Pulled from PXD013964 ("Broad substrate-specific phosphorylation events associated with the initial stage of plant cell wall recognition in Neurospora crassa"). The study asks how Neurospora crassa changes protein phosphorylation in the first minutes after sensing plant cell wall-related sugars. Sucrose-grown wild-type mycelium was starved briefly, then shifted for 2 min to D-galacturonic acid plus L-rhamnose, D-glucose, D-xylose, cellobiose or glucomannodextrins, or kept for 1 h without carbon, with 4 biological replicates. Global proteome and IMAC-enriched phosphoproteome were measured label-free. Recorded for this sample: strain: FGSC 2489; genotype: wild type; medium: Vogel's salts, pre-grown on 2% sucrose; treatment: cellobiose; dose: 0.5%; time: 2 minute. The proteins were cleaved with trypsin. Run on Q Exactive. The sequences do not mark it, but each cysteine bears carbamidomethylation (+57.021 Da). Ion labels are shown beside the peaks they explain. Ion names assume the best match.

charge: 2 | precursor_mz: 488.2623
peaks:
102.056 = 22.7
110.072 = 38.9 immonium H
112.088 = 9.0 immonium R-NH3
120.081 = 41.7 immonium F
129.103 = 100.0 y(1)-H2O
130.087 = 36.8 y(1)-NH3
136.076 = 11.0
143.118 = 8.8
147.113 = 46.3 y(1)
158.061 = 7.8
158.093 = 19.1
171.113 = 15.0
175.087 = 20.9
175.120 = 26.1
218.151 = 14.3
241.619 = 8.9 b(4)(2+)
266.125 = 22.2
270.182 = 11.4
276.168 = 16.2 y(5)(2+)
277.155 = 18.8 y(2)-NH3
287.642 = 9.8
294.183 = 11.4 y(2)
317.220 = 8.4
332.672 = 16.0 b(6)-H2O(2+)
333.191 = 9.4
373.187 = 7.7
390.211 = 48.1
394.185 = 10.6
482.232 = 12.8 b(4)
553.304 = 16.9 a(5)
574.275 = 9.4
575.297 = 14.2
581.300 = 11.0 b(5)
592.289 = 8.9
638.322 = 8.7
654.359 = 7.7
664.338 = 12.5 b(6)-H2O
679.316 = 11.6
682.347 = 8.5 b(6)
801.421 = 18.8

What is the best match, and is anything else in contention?
RMHGVTFK [very strong]